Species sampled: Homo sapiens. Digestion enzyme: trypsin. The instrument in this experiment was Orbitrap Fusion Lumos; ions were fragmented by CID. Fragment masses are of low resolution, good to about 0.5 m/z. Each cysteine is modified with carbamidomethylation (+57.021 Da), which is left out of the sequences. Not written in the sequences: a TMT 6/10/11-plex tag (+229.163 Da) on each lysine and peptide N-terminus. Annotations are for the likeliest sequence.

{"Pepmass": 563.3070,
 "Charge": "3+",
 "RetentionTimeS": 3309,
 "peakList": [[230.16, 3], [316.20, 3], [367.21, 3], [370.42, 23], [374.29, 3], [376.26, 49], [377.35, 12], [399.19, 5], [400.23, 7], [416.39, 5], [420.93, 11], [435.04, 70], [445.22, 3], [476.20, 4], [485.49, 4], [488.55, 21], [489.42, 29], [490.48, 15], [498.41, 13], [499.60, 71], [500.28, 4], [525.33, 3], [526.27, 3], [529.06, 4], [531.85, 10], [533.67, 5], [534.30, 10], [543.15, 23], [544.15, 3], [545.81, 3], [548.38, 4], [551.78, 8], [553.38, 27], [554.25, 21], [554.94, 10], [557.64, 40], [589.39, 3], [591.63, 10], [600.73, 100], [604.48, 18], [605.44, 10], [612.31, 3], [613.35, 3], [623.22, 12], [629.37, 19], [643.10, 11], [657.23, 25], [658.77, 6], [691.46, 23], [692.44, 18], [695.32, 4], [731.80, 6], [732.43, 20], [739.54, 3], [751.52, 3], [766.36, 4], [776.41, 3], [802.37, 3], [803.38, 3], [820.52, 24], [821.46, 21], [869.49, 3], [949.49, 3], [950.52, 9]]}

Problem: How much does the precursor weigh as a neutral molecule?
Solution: Neutral mass: 1686.899 Da; formula: (m/z − 1.00728) × 3.

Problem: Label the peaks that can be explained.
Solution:
m/z 376.26: y1+
m/z 489.42: y2+
m/z 604.48: y3+
m/z 691.46: y4+
m/z 820.52: y5+
m/z 949.49: y6+
m/z 416.39: b2+
m/z 553.38: b3+
m/z 739.54: b4+
m/z 370.42: b4++
m/z 435.04: b5++
m/z 499.60: b6++
m/z 543.15: b7++
m/z 600.73: b8++
m/z 657.23: b9++
m/z 525.33: a3+
m/z 557.64: p-H2O+++
m/z 377.35: y1+ isotope

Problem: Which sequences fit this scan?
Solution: SVHWEESDIK
Estimated probability: 99%

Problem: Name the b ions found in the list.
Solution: b2, b3, b4, b5, b6, b7, b8 and b9.